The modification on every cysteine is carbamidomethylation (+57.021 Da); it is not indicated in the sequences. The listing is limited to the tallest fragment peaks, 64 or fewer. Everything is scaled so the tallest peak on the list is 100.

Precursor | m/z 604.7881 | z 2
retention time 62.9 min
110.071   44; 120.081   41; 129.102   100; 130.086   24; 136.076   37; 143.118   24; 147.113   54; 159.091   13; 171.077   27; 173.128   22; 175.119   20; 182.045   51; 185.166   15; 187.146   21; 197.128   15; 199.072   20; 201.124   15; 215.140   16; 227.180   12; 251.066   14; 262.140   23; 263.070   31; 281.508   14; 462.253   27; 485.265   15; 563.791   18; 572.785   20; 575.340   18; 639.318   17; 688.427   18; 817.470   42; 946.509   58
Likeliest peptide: DM[Oxidation]EELLSLDK - confident, 99%
Modifications: oxidation on M2
Formula: C50H85N11O21S
Calculated monoisotopic mass: 1207.5642 Da
Error: -2.1 ppm
Explained intensity: 47%
Bond coverage: 7 of 9
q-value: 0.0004
Precursor neutral mass: 1207.562 Da
Stretches of unproven order: D1-M2, S7-L8
Annotation:
mz,ion
147.113,y1 +K
262.140,y2 +D
462.253,y4 +SL
575.340,y5 +L
688.427,y6 +L
817.470,y7 +E
946.509,y8 +E
263.070,b2 +DM[Oxidation]
129.102,y1-H2O
130.086,y1-NH3
199.072,b2-CH4SO

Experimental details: The study's record names Homo sapiens and Mus musculus. Recorded for this sample: strain: C57BL/6; material: cerebellum; genotype: wild type; extract: whole tissue lysate (8 M urea); method: Orbitrap Exploris 480. The protease here was trypsin. Fragmentation was done with HCD.